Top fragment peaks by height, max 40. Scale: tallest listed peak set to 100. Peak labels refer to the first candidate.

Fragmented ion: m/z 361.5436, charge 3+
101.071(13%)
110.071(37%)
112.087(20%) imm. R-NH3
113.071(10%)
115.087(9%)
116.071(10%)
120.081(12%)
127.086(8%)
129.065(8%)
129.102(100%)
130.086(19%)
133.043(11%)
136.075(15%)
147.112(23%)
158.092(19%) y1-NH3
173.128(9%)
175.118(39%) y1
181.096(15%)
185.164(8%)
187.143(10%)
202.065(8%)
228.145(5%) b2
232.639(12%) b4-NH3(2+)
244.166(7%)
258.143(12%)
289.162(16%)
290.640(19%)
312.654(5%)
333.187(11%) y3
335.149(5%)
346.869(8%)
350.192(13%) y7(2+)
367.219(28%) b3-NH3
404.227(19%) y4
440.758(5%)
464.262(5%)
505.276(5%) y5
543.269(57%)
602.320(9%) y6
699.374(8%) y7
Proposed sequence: RARPPTAGTR (very high)
Modified residues: none
Calculated monoisotopic mass: 1081.6105 Da
Intensity explained: 29%
Backbone bonds with an ion: 7 of 9
Source protein: Serine protease 57 (PRSS57, Q6UWY2)
Species: Homo sapiens
Neutral mass: 1081.609 Da

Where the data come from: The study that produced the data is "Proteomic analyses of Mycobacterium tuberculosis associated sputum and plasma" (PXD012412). Species in the dataset: Mycobacterium tuberculosis and Homo sapiens. Proteomic survey of sputum and blood plasma from people with active tuberculosis, latent tuberculosis and healthy individuals, aiming to find biomarkers that distinguish infection outcomes. Sample conditions: extract: FASP tryptic digest. Cleaved with trypsin. Tandem mass spectra were obtained on Q Exactive by means of HCD fragmentation.